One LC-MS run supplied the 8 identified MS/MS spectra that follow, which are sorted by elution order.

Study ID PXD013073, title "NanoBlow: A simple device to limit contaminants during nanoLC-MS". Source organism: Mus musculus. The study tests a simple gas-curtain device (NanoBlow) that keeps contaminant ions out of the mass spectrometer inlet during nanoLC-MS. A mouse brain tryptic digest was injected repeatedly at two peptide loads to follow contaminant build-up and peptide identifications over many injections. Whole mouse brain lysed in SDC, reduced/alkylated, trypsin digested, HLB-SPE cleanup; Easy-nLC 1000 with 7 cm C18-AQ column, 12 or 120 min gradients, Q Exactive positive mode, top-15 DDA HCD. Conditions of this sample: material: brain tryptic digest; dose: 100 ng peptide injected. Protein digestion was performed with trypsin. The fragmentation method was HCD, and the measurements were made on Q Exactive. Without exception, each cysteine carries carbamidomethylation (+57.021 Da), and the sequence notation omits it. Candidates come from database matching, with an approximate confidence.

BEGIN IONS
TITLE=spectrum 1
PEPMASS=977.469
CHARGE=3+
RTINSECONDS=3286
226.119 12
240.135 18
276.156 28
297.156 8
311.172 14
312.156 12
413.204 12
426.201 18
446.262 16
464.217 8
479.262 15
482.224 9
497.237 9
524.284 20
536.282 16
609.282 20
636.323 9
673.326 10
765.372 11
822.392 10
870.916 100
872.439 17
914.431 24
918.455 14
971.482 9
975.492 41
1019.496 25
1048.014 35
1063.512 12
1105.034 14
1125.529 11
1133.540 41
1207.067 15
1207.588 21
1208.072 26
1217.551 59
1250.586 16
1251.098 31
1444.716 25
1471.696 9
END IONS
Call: ESLTSFGNGPLSPGGPSKPGGGGGGPGSSSTSR
Probability: 0.90
PTMs: none | Chemical formula: C121H192N38O47 | Protein: Inositol 1,4,5-trisphosphate-gated calcium channel ITPR1 (Itpr1, P11881) | Location: 1754-1786 | Taxon: Mus musculus | Measured neutral mass: 2929.385 Da
Fragment ions: y(21)^2 870.916, y(15) 1217.551, y(27)^2 1133.540, y(25)^2 1048.014, y(29)^2 isotope 1251.098, y(24)^2 1019.496, y(22)^2 914.431, int(PGGPSK) 524.284, y(15)^2 609.282, y(29)^2 1250.586, y(28)^2 1207.067, y(26)^2 1105.034, b(4)-H2O 413.204, b(3)-H2O 312.156, y(18)^2 765.372, b(26)^2 1125.529, y(16)^2 673.326, y(20)^2 822.392, precursor-H2O^3 971.482

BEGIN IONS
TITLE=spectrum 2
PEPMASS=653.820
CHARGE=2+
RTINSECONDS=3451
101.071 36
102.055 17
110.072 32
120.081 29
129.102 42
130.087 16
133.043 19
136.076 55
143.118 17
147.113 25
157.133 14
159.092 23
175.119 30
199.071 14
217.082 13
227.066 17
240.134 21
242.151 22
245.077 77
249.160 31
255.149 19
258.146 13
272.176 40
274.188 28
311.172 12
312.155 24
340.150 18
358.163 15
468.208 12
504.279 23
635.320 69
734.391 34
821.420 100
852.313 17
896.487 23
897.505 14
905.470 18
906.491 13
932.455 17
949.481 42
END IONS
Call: EDIQSVMTEVR
Probability: 0.99
PTMs: none | Chemical formula: C53H91N15O21S | Protein: Coatomer subunit beta (Copb1, Q9JIF7) | Location: 470-480 | Taxon: Mus musculus | Measured neutral mass: 1305.625 Da
Fragment ions: y(7) 821.420, b(2) 245.077, y(5) 635.320, y(8) 949.481, Q immonium 101.071, y(6) 734.391, y(1) 175.119, y(2) 274.188, y(4) 504.279, int(IQ) 242.151, b(3)-H2O 340.150, b(2)-H2O 227.066, y(8)-NH3 932.455, a(1) 102.055, b(3) 358.163, a(2) 217.082, b(4)-H2O 468.208

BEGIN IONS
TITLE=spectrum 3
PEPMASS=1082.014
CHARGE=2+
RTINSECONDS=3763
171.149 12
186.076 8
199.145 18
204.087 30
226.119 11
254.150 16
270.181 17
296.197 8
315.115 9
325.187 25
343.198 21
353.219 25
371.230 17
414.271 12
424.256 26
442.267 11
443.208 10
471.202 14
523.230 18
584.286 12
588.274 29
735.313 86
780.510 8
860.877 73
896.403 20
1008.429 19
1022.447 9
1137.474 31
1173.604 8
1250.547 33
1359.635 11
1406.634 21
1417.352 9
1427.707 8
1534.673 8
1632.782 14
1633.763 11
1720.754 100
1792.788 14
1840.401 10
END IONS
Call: VVATAPGCGVIECIPDCTSR picked at isotope +1
Probability: 0.90
PTMs: only the fixed ones | Chemical formula: C88H148N26O31S3 | Measured neutral mass: 2162.013 Da (M+1 peak)
Fragment ions: y(15) 1720.754, y(6) 735.313, y(15)^2 860.877, y(10) 1250.547, y(9) 1137.474, b(5)-H2O 424.256, b(4)-H2O 353.219, int(VATA) 343.198, y(12) 1406.634, y(16)^2 896.403, y(8) 1008.429, b(2) 199.145, y(4) 523.230, b(4) 371.230, b(3) 270.181, int(PGCGV) 471.202, a(5) 414.271, int(PGCGVI) 584.286, a(2) 171.149, int(APG) 226.119, b(5) 442.267, int(PGC) 315.115, b(14) 1427.707

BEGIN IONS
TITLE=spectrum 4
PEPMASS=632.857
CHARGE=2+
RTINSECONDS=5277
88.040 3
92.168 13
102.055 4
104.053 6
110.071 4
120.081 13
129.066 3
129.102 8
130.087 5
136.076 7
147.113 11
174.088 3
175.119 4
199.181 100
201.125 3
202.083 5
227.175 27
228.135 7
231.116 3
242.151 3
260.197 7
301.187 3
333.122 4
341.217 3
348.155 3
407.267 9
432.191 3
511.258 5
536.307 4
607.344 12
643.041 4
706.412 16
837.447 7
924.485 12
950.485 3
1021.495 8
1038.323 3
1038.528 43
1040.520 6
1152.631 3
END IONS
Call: LINSMVAEFLK
Probability: 0.99
PTMs: none | Chemical formula: C58H97N13O16S | Protein: Adenylyl cyclase-associated protein 2 (Cap2, Q9CYT6) | Location: 52-62 | Taxon: Mus musculus | Measured neutral mass: 1263.699 Da
Fragment ions: a(2) 199.181, y(9) 1038.528, b(2) 227.175, y(6) 706.412, F immonium 120.081, y(8) 924.485, y(5) 607.344, y(1) 147.113, y(3) 407.267, y(1)-H2O 129.102, y(9)-NH3 1021.495, y(7) 837.447, y(2) 260.197, int(IN) 228.135, M immonium 104.053, y(1)-NH3 130.087, int(NS) 202.083, y(9)-NH3^2 511.258, int(NSM) 333.122, y(4) 536.307, E immonium 102.055, int(AEF) 348.155, int(MV) 231.116, b(3) 341.217, int(NS-CO) 174.088, int(NSMV) 432.191

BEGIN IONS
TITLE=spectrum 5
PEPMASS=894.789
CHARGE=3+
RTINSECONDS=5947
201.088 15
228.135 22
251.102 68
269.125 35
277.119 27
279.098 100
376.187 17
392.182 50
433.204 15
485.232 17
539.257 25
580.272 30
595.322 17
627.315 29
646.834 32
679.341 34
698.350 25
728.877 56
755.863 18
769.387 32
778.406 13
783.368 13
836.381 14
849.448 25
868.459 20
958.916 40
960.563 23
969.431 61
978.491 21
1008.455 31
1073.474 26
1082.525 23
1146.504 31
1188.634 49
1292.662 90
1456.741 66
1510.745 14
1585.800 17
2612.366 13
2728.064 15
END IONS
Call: EAAAAAAAAAVASAEPGNPLEAVVFEER
Probability: 0.95
PTMs: none | Chemical formula: C116H184N32O41 | Protein: Tyrosine 3-monooxygenase (Th, P24529) | Location: 50-77 | Taxon: Mus musculus | Measured neutral mass: 2681.345 Da
Fragment ions: y(13) 1456.741, y(13)^2 728.877, y(10) 1188.634, int(PGN) 269.125, y(5) 679.341, b(10) 769.387, y(4) 580.272, b(8) 627.315, b(9) 698.350, y(7) 849.448, y(8) 978.491, b(11) 868.459, y(14) 1585.800, b(6) 485.232, int(VFE) 376.187, b(2) 201.088, y(3) 433.204, y(6) 778.406

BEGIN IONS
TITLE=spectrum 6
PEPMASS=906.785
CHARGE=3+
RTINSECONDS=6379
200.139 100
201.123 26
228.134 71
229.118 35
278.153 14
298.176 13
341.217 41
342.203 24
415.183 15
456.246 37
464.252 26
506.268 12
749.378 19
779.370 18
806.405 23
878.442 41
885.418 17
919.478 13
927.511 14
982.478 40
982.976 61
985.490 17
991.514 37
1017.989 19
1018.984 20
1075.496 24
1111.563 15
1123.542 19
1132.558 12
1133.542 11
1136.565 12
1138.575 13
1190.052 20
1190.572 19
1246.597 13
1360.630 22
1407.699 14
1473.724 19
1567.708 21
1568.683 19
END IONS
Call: NLLDIDAPVTVCGDIHGQFFDLMK
Probability: 0.90
PTMs: only the fixed ones | Chemical formula: C121H188N30O37S2 | Protein: Protein phosphatase 3 catalytic subunit alpha (Ppp3ca, P63328) | Location: 77-100 | Taxon: Mus musculus | Measured neutral mass: 2717.333 Da
Fragment ions: a(2) 200.139, b(2) 228.134, y(17)^2 isotope 982.976, b(3) 341.217, y(17)^2 982.478, b(4) 456.246, int(LD) 229.118, int(VT) 201.123, int(LLD) 342.203, y(19)^2 1075.496, y(13) 1567.708, y(18)^2 1017.989, y(20)-NH3^2 1123.542, y(8) 985.490, int(DIDA) 415.183, y(12) 1407.699, y(2) 278.153, int(PVT) 298.176, y(4) 506.268

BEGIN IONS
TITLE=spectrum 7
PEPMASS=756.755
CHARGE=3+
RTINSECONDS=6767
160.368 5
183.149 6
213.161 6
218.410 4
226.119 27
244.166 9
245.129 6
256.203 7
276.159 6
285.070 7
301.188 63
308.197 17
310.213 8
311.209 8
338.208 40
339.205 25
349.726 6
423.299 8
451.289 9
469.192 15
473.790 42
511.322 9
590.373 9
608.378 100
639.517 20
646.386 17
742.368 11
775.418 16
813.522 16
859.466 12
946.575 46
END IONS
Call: [Gln->pyro-Glu]-QILLGPNTGLSGGMPGALPPLPGK
Probability: 0.90
PTMs: cyclisation to pyroglutamate on the N-terminus | Chemical formula: C103H170N26O29S | Protein: Mitochondrial import receptor subunit TOM22 homolog (Tomm22, Q9CPQ3) | Location: 118-141 | Taxon: Mus musculus | Measured neutral mass: 2267.243 Da
Fragment ions: y(6) 608.378, y(3) 301.188, y(10) 946.575, y(10)^2 473.790, b(3) 338.208, int(PGA) 226.119, int(PGAL) 339.205, int(LPP) 308.197, y(17)^2 775.418, b(9)-H2O 859.466, y(5) 511.322, b(4) 451.289, a(4) 423.299, a(3) 310.213

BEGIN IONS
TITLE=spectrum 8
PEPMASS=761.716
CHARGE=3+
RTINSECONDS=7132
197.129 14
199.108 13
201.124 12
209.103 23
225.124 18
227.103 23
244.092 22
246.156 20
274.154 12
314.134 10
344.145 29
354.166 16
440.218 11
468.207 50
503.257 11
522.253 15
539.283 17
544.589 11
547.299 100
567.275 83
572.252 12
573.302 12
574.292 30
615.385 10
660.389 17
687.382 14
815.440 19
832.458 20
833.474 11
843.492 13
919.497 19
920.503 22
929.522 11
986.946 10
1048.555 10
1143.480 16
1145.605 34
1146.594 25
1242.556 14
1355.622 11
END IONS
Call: [Gln->pyro-Glu]-QLENVLDDLDPESATLPAGFR
Probability: 0.99
PTMs: cyclisation to pyroglutamate on the N-terminus | Chemical formula: C100H155N25O36 | Protein: Tropomodulin-2 (Tmod2, Q9JKK7) | Location: 31-51 | Taxon: Mus musculus | Measured neutral mass: 2282.126 Da
Fragment ions: y(5) 547.299, b(5) 567.275, b(4) 468.207, y(11) 1145.605, int(LDD) 344.145, int(PE) 227.103, int(EN) 244.092, y(9) isotope 920.503, y(8) 832.458, y(8)-NH3 815.440, y(9) 919.497, b(2) 225.124, a(5) 539.283, y(6) 660.389, b(3) 354.166, a(2) 197.129, int(PE-CO) 199.108, y(5)^2 274.154, y(11)^2 573.302, y(10) 1048.555, int(PES) 314.134